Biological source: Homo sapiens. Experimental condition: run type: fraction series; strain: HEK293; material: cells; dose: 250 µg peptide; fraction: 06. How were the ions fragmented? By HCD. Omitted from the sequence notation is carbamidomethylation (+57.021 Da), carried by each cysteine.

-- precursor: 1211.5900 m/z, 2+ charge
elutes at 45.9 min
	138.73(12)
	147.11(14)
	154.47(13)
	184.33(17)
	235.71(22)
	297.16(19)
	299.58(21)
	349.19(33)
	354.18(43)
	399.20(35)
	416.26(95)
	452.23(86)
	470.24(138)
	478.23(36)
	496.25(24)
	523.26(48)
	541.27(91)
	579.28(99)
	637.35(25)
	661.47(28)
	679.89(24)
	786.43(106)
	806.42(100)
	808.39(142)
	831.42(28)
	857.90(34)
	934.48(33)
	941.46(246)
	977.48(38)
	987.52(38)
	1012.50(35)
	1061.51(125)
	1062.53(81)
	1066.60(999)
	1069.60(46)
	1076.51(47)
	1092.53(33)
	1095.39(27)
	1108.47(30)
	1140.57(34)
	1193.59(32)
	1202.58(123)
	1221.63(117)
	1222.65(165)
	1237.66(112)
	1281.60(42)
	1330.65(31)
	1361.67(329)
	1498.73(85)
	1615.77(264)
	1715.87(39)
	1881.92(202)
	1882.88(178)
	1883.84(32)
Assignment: AAGAGAAAPASQHPATGTGAVQTEAMK, 0.99
Chemical formula: C100H164N32O36S | Explained intensity: 42% | Bond coverage: 16 of 26 | Protein: Caprin-1 (CAPRIN1, Q14444) | Neutral mass: 2421.165 Da
Peak labels:
y1 147.11
y3 349.19
b6 399.20
b7-H2O 452.23
b7 470.24
y4 478.23
b8-H2O 523.26
b8 541.27
y5 579.28
y7 806.42
y9 934.48
y19++ 941.46
y21++ 1012.50
b13 1061.51
y23++ 1076.51
y11 1092.53
y25++ 1140.57
y12 1193.59
parent-H2O++ 1202.58
b16 1330.65
y14 1361.67
y15 1498.73
b21 1715.87
y19 1881.92